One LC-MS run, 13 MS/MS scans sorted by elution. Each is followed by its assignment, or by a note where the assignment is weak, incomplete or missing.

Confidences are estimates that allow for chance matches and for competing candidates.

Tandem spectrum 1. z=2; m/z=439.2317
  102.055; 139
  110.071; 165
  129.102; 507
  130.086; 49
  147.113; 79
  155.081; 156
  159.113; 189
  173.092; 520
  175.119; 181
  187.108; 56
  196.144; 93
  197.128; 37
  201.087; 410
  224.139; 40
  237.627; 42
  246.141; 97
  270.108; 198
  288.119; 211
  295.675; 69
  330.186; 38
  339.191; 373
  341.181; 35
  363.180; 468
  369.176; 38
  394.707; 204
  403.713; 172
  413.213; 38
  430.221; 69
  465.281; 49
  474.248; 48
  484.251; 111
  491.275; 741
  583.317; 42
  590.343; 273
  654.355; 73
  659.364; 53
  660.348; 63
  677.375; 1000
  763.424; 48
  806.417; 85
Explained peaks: 677.375 y6, 491.275 y4, 173.092 a2, 363.180 y3, 201.087 b2, 339.191 y6^2, 590.343 y5, 288.119 b3, 394.707 y7-H2O^2, 270.108 b3-H2O, 159.113 int SV-CO, 175.119 y1, 403.713 y7^2, 102.055 E immonium, 246.141 y4^2, 806.417 y7, 430.221 p-H2O^2, 295.675 y5^2, 660.348 y6-NH3, 187.108 int SV, 659.364 y6-H2O, 474.248 y4-NH3, 237.627 y4-NH3^2, 330.186 y6-H2O^2, 369.176 b4-H2O
Best match: AESVKGMR (99%)

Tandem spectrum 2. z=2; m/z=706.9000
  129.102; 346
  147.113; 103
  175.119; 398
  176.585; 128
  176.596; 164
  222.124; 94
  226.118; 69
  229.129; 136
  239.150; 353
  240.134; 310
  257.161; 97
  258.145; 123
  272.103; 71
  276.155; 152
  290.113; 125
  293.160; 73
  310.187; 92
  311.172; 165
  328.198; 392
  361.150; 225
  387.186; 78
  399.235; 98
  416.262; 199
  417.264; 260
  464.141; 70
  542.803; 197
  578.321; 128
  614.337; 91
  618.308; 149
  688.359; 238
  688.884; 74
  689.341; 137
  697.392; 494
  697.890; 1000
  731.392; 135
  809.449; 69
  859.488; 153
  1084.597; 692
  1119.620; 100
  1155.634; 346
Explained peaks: 697.890 p-NH3^2, 1084.597 y9, 697.392 p-H2O^2, 328.198 b3, 239.150 b2-H2O, 1155.634 y10, 129.102 y1-H2O, 240.134 b2-NH3, 542.803 y9^2, 311.172 b3-NH3, 859.488 y7, 276.155 y2, 618.308 y5, 731.392 y6, 578.321 y10^2, 258.145 y2-H2O, 147.113 y1, 1119.620 b10-NH3, 257.161 b2, 310.187 b3-H2O, 387.186 y3-H2O, 226.118 int PQ
Best match: QKAPQKLNVEEK isolated at M+1 (99%)

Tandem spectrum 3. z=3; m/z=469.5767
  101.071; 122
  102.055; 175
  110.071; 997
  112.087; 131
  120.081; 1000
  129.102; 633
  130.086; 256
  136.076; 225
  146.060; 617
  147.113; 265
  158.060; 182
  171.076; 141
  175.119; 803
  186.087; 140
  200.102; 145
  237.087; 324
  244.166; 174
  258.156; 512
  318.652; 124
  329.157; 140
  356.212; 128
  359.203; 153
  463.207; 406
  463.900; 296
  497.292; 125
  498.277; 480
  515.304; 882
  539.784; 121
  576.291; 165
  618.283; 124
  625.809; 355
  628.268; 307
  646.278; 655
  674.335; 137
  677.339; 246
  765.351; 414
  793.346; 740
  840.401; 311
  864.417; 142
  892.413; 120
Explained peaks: 120.081 F immonium, 515.304 y4, 175.119 y1, 793.346 b7, 646.278 b6, 258.156 y4^2, 498.277 y4-NH3, 765.351 a7, 625.809 y11^2, 628.268 b6-H2O, 463.900 p-NH3^3, 102.055 E immonium, 864.417 a8, 329.157 b3, 112.087 R-NH3 immonium, 497.292 y4-H2O, 618.283 a6, 539.784 y9^2, 892.413 b8
Best match: RGN[Deamidated]ETSFVPSRR (99%)

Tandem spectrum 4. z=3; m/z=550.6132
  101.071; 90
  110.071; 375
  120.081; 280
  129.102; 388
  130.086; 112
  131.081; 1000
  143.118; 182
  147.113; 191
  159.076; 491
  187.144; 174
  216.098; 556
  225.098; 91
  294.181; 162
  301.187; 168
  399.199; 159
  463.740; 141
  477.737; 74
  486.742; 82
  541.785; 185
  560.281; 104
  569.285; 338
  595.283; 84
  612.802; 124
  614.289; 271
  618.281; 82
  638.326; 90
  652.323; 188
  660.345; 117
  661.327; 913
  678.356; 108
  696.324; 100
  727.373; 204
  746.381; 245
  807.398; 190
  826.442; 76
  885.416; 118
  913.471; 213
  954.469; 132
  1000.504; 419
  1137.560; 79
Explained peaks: 131.081 a2, 661.327 y12^2, 216.098 b3, 159.076 b2, 1000.504 y9, 129.102 y1-H2O, 110.071 H immonium, 569.285 y10^2, 614.289 y5, 746.381 y14^2, 913.471 y8, 727.373 y6, 147.113 y1, 652.323 y12-H2O^2, 399.199 y3, 612.802 y11^2, 130.086 y1-NH3, 560.281 y10-H2O^2, 225.098 int SH, 101.071 Q immonium, 595.283 int PSHSSV, 1137.560 y10, 826.442 y7
Best match: SAGLPSHSSVISQHS[Formyl]K (85%)

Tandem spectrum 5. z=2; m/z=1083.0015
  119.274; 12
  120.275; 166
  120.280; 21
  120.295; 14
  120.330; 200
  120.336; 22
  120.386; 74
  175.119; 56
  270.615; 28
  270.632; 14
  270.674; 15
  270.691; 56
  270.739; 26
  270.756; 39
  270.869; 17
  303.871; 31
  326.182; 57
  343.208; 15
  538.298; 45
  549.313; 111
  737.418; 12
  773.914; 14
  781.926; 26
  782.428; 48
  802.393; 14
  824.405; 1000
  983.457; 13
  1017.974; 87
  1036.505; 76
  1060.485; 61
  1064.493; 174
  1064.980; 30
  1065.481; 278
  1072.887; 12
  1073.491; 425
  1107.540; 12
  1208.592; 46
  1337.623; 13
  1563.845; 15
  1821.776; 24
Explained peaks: 824.405 y16^2, 1073.491 p-H2O^2, 1017.974 y21^2, 1036.505 y10, 326.182 y3-NH3, 175.119 y1, 1208.592 y12, 1821.776 b19, 343.208 y3, 1337.623 y13, 1107.540 y11
Best match: EAGGSDGPRETAPTSAYSSPAR isolated at M+1 (90%)

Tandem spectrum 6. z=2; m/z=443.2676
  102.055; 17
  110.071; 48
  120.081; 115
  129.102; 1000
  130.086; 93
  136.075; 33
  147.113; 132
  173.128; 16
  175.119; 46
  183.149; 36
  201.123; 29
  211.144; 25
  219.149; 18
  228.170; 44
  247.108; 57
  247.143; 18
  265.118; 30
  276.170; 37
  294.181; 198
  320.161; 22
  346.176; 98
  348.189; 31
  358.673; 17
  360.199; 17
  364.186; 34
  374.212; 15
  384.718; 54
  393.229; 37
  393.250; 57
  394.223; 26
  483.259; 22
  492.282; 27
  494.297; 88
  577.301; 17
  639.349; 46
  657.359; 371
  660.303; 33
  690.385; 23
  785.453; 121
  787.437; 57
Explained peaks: 129.102 y1-H2O, 657.359 y5, 294.181 y2, 147.113 y1, 785.453 y6, 120.081 F immonium, 346.176 int YTV-H2O, 130.086 y1-NH3, 494.297 y4, 247.108 int YT-H2O, 393.250 y3, 384.718 y6-NH3^2, 639.349 y5-H2O, 228.170 b2, 393.229 y6^2, 276.170 y2-H2O, 364.186 int YTV, 136.075 Y immonium, 348.189 int TVF, 265.118 int YT, 201.123 int TV, 492.282 b4, 211.144 b2-NH3, 247.143 int VF, 219.149 int VF-CO, 173.128 int TV-CO
Best match: VKYTVFK isolated at M+1 (99%)

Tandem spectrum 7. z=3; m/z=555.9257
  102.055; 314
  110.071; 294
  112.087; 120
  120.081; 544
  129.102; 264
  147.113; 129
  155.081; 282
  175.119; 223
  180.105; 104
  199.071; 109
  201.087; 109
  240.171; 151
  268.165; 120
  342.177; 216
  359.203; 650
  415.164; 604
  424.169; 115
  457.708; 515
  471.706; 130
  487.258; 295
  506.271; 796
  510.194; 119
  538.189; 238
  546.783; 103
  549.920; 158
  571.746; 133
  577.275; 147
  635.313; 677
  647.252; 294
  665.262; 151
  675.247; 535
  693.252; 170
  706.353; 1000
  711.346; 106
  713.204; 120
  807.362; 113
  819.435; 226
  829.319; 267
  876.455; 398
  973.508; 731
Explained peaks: 706.353 y6, 506.271 y4, 973.508 y9, 635.313 y5, 359.203 y3, 415.164 b8-H2O^2, 120.081 F immonium, 675.247 b6-H2O, 876.455 y8, 102.055 E immonium, 487.258 y9^2, 110.071 H immonium, 155.081 int PG, 829.319 b8-H2O, 538.189 b5-H2O, 819.435 y7, 175.119 y1, 342.177 y3-NH3, 693.252 b6, 549.920 p-H2O^3, 665.262 a6, 571.746 b11-H2O^2, 471.706 b9-H2O^2, 268.165 int PGI, 112.087 R-NH3 immonium, 424.169 b8^2, 201.087 int AE, 711.346 y13^2, 180.105 y3^2, 546.783 y10-H2O^2
Best match: [Formyl]-ESSSHHPGIAEFPSR (30%); alternatively ES[Formyl]SSHHPGIAEFPSR (20%); alternatively ESS[Formyl]SHHPGIAEFPSR (15%); alternatively ESSS[Formyl]HHPGIAEFPSR (15%)

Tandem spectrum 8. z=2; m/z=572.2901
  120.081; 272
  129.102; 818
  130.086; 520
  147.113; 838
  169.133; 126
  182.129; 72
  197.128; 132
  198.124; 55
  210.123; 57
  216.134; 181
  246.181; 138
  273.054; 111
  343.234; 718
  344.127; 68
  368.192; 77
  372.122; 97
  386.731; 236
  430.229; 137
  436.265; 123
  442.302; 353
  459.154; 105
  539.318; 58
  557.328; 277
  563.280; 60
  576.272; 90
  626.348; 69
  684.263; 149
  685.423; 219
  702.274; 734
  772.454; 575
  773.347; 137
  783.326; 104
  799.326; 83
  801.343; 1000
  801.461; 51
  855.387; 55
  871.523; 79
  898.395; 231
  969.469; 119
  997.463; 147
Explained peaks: 801.343 b7, 147.113 y1, 129.102 y1-H2O, 702.274 b6, 343.234 y3, 772.454 y7, 130.086 y1-NH3, 442.302 y4, 557.328 y5, 386.731 y7^2, 898.395 b8, 685.423 y6, 216.134 int SK, 684.263 b6-H2O, 997.463 b9, 246.181 y2, 430.229 int VSKD, 773.347 a7, 197.128 int VP, 169.133 int VP-CO, 436.265 y8^2, 969.469 a9, 273.054 b2, 459.154 b4, 783.326 b7-H2O, 372.122 b3, 871.523 y8, 344.127 a3, 563.280 p-H2O^2, 539.318 y5-H2O, 198.124 int SK-H2O
Best match: C[Pyro-carbamidomethyl]EVSKDVPVK (75%)

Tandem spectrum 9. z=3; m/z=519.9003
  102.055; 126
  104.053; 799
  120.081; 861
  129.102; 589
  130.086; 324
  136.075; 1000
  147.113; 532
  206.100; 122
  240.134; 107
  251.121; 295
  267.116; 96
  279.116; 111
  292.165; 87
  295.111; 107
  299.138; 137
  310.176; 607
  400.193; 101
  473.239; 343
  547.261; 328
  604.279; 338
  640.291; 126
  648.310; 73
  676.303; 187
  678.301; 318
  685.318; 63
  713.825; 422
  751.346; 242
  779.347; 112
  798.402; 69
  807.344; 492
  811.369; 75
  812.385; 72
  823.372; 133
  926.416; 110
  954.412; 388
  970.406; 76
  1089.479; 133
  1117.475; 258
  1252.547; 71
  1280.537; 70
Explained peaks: 136.075 Y immonium, 120.081 F immonium, 104.053 M immonium, 310.176 y2, 129.102 y1-H2O, 147.113 y1, 807.344 b6, 713.825 y10^2, 954.412 b7, 473.239 y3, 604.279 y4, 547.261 int FRQN[Deamidated], 130.086 y1-NH3, 678.301 b5, 251.121 a2, 751.346 y5, 640.291 y9^2, 102.055 E immonium, 779.347 p^2, 279.116 b2, 926.416 a7, 295.111 int MY, 400.193 int RQN[Deamidated], 267.116 int MY-CO, 292.165 y2-H2O
Best match: MFRQN[Deamidated]EFMYYK (65%); alternatively MFRQ[Deamidated]NEFMYYK (35%)

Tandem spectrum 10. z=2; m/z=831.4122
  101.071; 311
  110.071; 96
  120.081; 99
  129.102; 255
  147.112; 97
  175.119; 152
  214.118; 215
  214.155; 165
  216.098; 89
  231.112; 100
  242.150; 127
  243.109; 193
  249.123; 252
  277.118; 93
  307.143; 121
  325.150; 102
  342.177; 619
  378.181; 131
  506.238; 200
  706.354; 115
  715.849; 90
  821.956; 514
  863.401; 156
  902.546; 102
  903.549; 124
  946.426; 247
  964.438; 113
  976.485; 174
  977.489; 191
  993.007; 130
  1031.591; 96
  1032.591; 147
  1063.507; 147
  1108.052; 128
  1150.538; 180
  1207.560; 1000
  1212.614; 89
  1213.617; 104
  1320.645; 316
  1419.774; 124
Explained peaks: 1207.560 y11, 342.177 b3, 1320.645 y12, 101.071 Q immonium, 129.102 y1-H2O, 946.426 y8-H2O, 214.118 b2, 506.238 y4, 243.109 int NQ, 1150.538 y10, 214.155 int QI-CO, 1063.507 y9, 378.181 y3, 242.150 int QI, 307.143 y2, 706.354 y6, 964.438 y8, 325.150 b3-NH3, 147.112 y1, 715.849 y13-H2O^2
Best match: VNQIGSVT[Formyl]ESIQAC[Carbamidomethyl]K (35%); alternatively VNQIGSVT[Formyl]ESLQAC[Carbamidomethyl]K (35%); alternatively VNQIGSVTES[Formyl]IQAC[Carbamidomethyl]K (10%)

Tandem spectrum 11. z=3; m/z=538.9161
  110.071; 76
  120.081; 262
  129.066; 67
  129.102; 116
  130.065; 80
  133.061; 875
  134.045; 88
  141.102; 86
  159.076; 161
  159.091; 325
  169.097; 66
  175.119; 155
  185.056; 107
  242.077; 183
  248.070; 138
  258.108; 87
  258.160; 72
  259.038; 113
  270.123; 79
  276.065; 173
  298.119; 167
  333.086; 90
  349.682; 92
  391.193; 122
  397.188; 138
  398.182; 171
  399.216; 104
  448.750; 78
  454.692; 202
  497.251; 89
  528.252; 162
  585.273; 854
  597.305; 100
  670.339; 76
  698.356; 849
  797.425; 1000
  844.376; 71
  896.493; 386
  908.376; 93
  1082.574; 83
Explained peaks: 797.425 y7, 585.273 y5, 698.356 y6, 896.493 y8, 159.091 W immonium, 276.065 b2, 528.252 y4, 175.119 y1, 248.070 a2, 391.193 y3, 399.216 y7^2, 597.305 y10-H2O^2, 349.682 y6^2, 333.086 b3, 258.108 int GAT[Formyl], 1082.574 y9, 448.750 y8^2, 670.339 y12^2, 110.071 H immonium, 129.066 int GA
Best match: DC[Carbamidomethyl]GAT[Formyl]WVVLGHSER (85%)

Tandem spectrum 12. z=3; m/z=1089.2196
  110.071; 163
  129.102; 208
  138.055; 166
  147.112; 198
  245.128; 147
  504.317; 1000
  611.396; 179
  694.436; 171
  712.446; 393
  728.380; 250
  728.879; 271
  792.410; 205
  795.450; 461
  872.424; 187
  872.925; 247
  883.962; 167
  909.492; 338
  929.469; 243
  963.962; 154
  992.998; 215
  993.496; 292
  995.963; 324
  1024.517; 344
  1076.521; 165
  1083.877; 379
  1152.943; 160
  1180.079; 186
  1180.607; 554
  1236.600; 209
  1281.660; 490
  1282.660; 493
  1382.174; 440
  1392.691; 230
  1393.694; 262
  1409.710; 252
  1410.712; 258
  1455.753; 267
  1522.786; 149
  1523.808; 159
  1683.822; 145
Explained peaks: 504.317 y4, 1180.607 y11, 1282.660 y12 isotope, 1281.660 y12, 795.450 y7, 712.446 b6, 1024.517 y9, 909.492 y8, 993.496 b17^2 isotope, 728.879 b13^2 isotope, 1455.753 b13, 1393.694 y13-NH3 isotope, 1410.712 y13 isotope, 1409.710 y13, 728.380 b13^2, 872.925 b15^2 isotope, 1392.691 y13-NH3, 992.998 b17^2, 129.102 y1-H2O, 792.410 b14^2, 147.112 y1, 872.424 b15^2, 611.396 b5, 694.436 b6-H2O, 110.071 H immonium, 1522.786 y14, 245.128 int PF
Best match: LRNKVTPN[Ammonia-loss]GYTLDQC[Carbamidomethyl]IQTGVDNPGHPFIK (35%)

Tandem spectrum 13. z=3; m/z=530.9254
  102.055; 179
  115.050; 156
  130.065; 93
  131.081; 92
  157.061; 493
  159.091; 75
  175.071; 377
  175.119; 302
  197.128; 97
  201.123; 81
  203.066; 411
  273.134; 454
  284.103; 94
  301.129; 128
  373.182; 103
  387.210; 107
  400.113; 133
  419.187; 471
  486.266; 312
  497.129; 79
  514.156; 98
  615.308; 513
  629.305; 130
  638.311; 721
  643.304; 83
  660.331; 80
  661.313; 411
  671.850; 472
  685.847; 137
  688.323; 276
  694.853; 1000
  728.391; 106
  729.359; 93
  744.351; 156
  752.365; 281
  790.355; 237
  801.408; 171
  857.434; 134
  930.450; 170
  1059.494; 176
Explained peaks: 694.853 y11^2, 638.311 y10^2, 419.187 y3, 203.066 b2, 661.313 y5, 175.071 a2, 486.266 int LSRE, 175.119 y1, 752.365 y12^2, 688.323 b6, 790.355 y6, 102.055 E immonium, 1059.494 b9, 801.408 b7, 930.450 b8, 685.847 y11-H2O^2, 629.305 y10-H2O^2, 373.182 int SRE, 643.304 y5-H2O, 201.123 int LS, 660.331 a6
Best match: SDLSRELEEIS[Formyl]ER (90%)

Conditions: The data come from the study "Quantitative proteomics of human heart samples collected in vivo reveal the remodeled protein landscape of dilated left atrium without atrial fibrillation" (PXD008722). The origin of the sample is Homo sapiens. The proteins had been digested by trypsin. MS/MS on Q Exactive, fragmentation by HCD.